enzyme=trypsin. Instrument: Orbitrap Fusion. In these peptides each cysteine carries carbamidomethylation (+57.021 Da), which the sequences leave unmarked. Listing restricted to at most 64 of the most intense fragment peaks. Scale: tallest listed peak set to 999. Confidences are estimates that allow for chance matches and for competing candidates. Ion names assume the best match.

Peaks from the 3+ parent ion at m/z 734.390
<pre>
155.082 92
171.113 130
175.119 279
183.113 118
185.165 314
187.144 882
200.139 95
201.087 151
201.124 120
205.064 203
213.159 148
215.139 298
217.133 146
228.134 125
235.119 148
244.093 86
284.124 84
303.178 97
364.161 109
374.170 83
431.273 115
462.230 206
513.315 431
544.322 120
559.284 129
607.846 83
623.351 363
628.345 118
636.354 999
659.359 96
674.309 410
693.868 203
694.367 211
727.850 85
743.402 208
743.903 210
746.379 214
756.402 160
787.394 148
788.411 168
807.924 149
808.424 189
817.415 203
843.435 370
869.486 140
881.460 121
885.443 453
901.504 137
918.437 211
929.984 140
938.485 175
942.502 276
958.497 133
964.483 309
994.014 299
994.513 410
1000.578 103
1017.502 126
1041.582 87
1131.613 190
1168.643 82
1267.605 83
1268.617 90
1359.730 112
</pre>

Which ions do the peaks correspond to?
636.354 (y12++); 187.144 (a2); 994.513 (y19++ 13C); 994.014 (y19++); 215.139 (b2); 175.119 (y1); 694.367 (y13++ 13C); 743.903 (y14++ 13C); 743.402 (y14++); 693.868 (y13++); 808.424 (y15++ 13C); 807.924 (y15++); 929.984 (y17++); 958.497 (y18++); 881.460 (y16++); 374.170 (internal-PFE); 607.846 (y11++)

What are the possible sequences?
TIAGPFEVDGPGGPIAFRPFR (high, 99%)

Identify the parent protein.
Metallo-beta-lactamase domain-containing protein (SPO2743, Q5LPV6, Ruegeria pomeroyi), residues 141 to 161.

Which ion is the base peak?
m/z 636.354 is identified as y12++, representing the last 12 residues (GPGGPIAFRPFR), charge 2+.